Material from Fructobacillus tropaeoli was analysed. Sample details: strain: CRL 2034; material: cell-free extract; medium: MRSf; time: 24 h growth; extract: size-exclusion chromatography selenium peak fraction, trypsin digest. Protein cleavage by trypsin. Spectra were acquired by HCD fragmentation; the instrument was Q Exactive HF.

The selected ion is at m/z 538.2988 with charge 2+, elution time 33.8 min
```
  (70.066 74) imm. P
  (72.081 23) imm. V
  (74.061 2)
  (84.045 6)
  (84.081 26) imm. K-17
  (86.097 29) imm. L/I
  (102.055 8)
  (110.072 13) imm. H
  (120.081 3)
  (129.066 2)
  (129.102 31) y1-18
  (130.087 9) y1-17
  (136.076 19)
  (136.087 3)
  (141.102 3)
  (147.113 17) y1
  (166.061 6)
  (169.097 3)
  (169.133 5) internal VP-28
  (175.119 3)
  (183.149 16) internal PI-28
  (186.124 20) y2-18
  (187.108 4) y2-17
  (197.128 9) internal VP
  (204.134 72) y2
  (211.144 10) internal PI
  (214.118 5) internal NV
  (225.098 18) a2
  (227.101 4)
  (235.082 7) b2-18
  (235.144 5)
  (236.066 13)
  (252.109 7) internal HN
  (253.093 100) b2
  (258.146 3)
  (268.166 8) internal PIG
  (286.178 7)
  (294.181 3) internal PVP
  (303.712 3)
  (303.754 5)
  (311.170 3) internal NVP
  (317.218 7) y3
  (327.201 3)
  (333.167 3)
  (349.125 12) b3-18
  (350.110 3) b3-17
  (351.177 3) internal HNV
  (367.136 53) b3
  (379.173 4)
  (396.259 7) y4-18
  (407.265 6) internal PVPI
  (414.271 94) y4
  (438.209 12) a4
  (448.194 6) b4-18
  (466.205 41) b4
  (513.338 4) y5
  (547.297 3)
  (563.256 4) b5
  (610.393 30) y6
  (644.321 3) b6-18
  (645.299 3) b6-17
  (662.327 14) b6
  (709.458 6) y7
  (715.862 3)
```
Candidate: DHNVPVPIGK 99%
PTMs: none
Molecular formula: C48H78N14O14
Theoretical neutral mass: 1074.5822 Da
Bonds covered: 8 of 9
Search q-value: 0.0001
Taxon: Fructobacillus tropaeoli
Residues whose order the peaks leave open: D1-H2